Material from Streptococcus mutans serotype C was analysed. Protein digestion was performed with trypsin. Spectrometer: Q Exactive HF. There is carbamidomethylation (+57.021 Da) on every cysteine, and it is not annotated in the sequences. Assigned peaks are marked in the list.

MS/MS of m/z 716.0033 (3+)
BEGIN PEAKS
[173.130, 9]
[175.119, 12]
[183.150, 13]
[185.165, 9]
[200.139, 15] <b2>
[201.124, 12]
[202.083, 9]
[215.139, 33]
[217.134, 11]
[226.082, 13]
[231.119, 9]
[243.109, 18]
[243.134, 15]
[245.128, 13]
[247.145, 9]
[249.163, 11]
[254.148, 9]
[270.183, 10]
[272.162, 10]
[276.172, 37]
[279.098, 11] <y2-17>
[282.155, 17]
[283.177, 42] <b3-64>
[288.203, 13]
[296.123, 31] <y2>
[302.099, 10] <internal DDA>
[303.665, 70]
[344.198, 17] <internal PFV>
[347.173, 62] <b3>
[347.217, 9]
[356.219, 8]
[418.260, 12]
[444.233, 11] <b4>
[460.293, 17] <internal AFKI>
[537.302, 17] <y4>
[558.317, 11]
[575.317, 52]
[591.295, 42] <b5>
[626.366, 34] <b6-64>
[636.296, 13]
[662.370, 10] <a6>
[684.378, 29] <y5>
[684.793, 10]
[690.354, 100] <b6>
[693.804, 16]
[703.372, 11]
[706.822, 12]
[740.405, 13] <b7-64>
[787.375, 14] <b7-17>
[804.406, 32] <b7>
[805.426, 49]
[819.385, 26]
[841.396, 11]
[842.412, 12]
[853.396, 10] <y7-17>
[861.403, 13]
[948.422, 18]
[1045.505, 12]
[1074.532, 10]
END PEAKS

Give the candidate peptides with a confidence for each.
KAM(ox)PFVNQNDDDAFKIYN (confidence 99%)